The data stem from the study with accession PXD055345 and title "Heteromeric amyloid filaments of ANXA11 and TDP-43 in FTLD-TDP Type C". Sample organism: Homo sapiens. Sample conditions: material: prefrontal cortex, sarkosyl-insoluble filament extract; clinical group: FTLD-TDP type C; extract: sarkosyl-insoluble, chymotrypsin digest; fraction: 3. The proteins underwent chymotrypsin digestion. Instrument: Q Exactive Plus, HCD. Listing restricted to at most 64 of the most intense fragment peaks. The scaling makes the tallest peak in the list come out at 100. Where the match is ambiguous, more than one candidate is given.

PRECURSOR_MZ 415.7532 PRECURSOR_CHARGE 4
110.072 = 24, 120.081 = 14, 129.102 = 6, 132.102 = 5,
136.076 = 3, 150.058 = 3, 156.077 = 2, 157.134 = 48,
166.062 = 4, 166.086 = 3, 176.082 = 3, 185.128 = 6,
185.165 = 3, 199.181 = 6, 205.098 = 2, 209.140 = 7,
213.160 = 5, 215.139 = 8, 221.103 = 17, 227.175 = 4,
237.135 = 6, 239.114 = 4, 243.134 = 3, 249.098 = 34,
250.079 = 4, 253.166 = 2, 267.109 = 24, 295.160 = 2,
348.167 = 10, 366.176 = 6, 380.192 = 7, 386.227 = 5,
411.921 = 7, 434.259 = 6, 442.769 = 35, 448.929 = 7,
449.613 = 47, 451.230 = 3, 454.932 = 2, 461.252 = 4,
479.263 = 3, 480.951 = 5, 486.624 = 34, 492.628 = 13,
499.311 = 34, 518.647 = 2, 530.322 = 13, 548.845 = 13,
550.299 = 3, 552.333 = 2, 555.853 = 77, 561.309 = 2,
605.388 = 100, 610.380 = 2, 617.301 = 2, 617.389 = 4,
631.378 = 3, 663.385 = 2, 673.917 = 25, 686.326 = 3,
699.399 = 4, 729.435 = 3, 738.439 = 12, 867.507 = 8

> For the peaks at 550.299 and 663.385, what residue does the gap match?
The gap amounts to 113.086; the matching residue is leucine or isoleucine (L/I) at residue mass 113.084.

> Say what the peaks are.
immonium H at 110.072 | y1 at 132.102 | a2 at 157.134 | b2 at 185.128 | int. VI-CO at 185.165 | int. II-CO at 199.181 | int. HV-CO at 209.140 | int. VI at 213.160 | y2-H2O at 215.139 | int. II at 227.175 | int. HV at 237.135 | int. EH-CO at 239.114 | int. IE at 243.134 | int. EH-H2O at 249.098 | int. EH at 267.109 | int. EHV-H2O at 348.167 | int. EHV at 366.176 | int. IEH at 380.192 | y7-NH3²⁺ at 434.259 | y7²⁺ at 442.769 | y11³⁺ at 449.613 | b4 at 451.230 | int. IEHV at 479.263 | y12³⁺ at 492.628 | y8²⁺ at 499.311 | y13³⁺ at 530.322 | b5 at 550.299 | y9²⁺ at 555.853 | y10²⁺ at 605.388 | y5 at 631.378 | b6 at 663.385 | y11²⁺ at 673.917 | y12-H2O²⁺ at 729.435 | y12²⁺ at 738.439 | y7-NH3 at 867.507

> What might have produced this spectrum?
- AIEHVIIPRIERTL (0.99)

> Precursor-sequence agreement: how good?
Referenced to the computed m/z of 415.7531, the error is +0.3 ppm.

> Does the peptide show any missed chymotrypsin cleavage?
No, none.

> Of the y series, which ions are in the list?
y1, y5, y7, y8, y9, y10, y11, y12 and y13.